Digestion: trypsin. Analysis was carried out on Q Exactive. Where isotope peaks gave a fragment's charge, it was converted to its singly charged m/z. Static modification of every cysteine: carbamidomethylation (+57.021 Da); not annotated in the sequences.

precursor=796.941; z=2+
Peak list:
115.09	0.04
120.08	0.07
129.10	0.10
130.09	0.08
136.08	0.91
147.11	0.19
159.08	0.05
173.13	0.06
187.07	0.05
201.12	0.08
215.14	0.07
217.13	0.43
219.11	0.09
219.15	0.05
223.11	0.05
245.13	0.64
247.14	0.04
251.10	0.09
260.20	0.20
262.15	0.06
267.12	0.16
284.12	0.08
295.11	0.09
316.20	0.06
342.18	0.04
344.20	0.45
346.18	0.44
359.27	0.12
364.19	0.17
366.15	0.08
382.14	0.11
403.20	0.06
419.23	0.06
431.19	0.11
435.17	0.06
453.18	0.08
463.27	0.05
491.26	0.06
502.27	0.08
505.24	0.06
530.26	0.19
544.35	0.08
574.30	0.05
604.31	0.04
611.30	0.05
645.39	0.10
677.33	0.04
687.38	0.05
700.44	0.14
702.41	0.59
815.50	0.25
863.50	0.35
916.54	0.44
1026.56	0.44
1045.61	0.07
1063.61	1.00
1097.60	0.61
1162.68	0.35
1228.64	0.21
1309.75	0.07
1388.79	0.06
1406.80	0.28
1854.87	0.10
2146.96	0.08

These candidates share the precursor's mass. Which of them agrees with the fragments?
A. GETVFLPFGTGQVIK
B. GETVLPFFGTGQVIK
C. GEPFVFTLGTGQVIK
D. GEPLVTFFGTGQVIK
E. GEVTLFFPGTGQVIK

C, which is GEPFVFTLGTGQVIK. The b and y ion matches total 8 for A, 8 for B, 17 for C, 11 for D and 8 for E.

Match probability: 99%
Interpreted peaks: {"y1": 147.11, "y2": 260.20, "y3": 359.27, "y5": 544.35, "y6": 645.39, "y7": 702.41, "y8": 815.50, "y9": 916.54, "y10": 1063.61, "y11": 1162.68, "y12": 1309.75, "y13": 1406.80, "b2": 187.07, "b3": 284.12, "b4": 431.19, "b5": 530.26, "b6": 677.33, "y1-18": 129.10, "y1-17": 130.09, "y10-18": 1045.61, "y13-18": 1388.79, "a2": 159.08, "a4": 403.20, "a5": 502.27, "internal-PFV": 344.20, "internal-FTLG": 419.23, "internal-PFVF": 491.26, "imm(F)": 120.08}